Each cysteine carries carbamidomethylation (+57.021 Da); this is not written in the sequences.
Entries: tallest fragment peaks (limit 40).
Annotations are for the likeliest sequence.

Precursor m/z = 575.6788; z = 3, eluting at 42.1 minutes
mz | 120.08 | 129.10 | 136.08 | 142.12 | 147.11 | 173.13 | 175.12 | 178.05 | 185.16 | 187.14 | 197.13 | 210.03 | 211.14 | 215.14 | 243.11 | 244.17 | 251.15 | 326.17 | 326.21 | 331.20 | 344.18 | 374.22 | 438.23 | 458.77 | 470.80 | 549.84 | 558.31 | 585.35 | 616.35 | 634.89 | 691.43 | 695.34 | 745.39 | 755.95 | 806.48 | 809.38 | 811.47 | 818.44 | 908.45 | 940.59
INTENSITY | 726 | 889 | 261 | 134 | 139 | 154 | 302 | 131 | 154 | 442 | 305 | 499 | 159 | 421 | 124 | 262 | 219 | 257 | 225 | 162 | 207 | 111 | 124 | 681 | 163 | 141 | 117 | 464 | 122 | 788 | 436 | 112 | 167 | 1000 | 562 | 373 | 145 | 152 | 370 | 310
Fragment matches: 755.95 -> y14++, 634.89 -> y12++, 806.48 -> y15++, 585.35 -> y11++, 187.14 -> a2, 691.43 -> y13++, 215.14 -> b2, 940.59 -> y8, 197.13 -> b2-H2O, 175.12 -> y1, 326.17 -> b3-H2O, 344.18 -> b3, 470.80 -> y8++, 549.84 -> y10++
What it could be: {"LTEIVASAPKGELLKR": 0.99}
Mods: none
Formula: C77H137N21O23
Theoretical neutral mass: 1724.0196 Da
Mass error: -2.9 ppm
Explained intensity: 46%
Bonds covered: 8 of 15
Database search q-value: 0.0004
Source protein: Ribosome quality control complex subunit NEMF (NEMF, O60524)
Position in protein: 170-185
Species: Homo sapiens
Precursor neutral mass: 1724.015 Da
Stretches of unproven order: S7-A8, P9-K15

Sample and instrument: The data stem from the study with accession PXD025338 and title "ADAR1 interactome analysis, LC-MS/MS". The sample derives from Homo sapiens. Transduced HEK-293T cells lysed in 1% NP-40; anti-FLAG or anti-MYC immunoprecipitation, urea wash and 8 M urea elution; LC-MS/MS on Q Exactive, searched as human isoforms database. Sample details: strain: HEK-293T; material: cells. The protein sample was treated with trypsin for digestion. The mass spectrometer used was Q Exactive, with HCD as the fragmentation method.